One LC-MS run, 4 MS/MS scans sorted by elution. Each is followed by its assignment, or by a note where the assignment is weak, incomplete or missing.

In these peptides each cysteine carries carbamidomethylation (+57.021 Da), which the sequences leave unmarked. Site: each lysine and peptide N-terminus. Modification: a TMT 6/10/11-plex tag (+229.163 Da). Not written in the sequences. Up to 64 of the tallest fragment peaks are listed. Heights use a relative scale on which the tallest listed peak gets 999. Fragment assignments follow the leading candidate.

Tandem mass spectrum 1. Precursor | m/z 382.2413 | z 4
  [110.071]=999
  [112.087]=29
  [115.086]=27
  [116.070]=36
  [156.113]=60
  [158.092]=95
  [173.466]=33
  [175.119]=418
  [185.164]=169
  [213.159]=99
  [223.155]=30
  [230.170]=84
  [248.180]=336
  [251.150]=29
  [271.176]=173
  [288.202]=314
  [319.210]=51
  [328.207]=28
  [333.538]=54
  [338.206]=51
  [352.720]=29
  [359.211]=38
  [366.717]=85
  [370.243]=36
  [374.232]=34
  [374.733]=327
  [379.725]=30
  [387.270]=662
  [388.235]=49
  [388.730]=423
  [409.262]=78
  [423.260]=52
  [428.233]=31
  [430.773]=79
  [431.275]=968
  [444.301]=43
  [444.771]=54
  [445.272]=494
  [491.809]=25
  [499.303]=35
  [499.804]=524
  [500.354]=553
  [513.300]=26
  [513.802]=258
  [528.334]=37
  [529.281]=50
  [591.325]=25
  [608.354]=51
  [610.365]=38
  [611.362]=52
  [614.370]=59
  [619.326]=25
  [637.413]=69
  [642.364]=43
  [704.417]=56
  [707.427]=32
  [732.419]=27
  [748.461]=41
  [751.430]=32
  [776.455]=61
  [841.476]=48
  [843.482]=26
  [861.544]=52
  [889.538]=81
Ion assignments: -
First choice: unassigned

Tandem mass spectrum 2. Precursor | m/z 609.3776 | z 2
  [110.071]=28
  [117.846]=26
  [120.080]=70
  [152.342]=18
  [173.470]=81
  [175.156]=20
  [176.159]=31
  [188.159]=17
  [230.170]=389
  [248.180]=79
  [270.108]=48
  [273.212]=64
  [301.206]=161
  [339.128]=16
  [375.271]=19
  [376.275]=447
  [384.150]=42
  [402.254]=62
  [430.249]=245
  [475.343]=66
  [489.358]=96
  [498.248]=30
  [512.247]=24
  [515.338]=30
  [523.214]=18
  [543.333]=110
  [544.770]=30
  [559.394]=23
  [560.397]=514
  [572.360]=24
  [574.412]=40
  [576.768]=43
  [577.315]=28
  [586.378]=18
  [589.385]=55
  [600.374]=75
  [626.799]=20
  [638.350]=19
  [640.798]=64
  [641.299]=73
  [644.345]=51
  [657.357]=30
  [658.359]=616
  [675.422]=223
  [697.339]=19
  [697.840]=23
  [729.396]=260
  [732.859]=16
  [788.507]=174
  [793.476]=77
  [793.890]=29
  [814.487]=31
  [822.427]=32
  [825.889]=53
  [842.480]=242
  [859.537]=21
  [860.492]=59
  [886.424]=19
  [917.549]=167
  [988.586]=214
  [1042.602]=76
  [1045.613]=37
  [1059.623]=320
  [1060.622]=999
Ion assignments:
376.275,y_1
489.358,y_2
560.397,y_3
675.422,y_4
788.507,y_5
917.549,y_6
301.206,b_1
430.249,b_2
543.333,b_3
658.359,b_4
729.396,b_5
842.480,b_6
273.212,a_1
402.254,a_2
515.338,a_3
814.487,a_6
600.374,precursor-H2O++
230.170,cleaved tag
First choice: AEIDAIK [low] or AELDALK [very low]
Mass alone cannot separate the I and L versions.

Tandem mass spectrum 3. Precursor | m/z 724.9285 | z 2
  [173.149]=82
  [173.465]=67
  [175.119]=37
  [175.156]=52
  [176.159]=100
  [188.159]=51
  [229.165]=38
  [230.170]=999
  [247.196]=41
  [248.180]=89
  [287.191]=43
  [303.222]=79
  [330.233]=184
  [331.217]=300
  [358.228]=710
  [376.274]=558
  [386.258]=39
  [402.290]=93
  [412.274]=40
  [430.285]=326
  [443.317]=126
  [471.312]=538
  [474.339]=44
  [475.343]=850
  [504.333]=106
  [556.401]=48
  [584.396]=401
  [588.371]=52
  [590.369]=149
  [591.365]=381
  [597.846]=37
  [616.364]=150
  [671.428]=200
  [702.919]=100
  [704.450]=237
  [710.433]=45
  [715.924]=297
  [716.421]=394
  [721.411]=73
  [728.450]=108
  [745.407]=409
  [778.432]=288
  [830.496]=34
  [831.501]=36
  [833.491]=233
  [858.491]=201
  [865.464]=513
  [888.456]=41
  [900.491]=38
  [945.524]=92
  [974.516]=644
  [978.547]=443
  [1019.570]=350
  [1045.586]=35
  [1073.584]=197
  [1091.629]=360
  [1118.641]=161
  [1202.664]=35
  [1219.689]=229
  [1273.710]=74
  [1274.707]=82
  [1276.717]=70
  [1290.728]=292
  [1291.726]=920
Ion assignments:
376.274,y_1
475.343,y_2
590.369,y_3
721.411,y_4
778.432,y_5
865.464,y_6
978.547,y_7
1091.629,y_8
358.228,b_1
471.312,b_2
584.396,b_3
671.428,b_4
728.450,b_5
974.516,b_7
1073.584,b_8
710.433,b_5-H2O
330.233,a_1
443.317,a_2
556.401,a_3
1045.586,a_8
715.924,precursor-H2O++
716.421,precursor-NH3++
230.170,cleaved tag
First choice: QILSGMDVK [high]
Chemical formula: C58[13C]8H115N13[15N]2O18S
Theoretical neutral mass: 1447.8474 Da

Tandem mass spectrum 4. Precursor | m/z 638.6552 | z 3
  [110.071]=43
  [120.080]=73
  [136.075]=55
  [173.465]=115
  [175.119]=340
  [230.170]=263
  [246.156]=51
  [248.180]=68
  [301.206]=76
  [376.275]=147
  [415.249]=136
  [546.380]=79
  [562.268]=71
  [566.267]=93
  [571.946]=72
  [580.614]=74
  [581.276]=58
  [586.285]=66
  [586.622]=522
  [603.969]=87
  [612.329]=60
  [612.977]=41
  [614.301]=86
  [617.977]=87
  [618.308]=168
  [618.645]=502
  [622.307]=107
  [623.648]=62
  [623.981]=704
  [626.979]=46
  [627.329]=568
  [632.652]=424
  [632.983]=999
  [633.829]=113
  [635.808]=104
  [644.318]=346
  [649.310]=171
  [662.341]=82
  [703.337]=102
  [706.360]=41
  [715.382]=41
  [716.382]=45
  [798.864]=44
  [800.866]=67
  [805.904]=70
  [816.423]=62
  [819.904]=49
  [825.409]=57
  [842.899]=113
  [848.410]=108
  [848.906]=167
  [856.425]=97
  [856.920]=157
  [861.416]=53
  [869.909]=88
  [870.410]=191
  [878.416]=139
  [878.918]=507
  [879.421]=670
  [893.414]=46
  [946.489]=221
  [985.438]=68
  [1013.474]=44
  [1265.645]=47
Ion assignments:
175.119,y_1
246.156,y_2
662.341,y_6
825.409,y_7
985.438,y_8
703.337,b_5
816.423,b_6
632.652,precursor-H2O+++
136.075,imm(Y)
230.170,cleaved tag
First choice: GANACILCYSITDAR [low]

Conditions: Organism: Thermochaetoides thermophila. The proteins underwent trypsin digestion. Measured on Q Exactive Plus (HCD).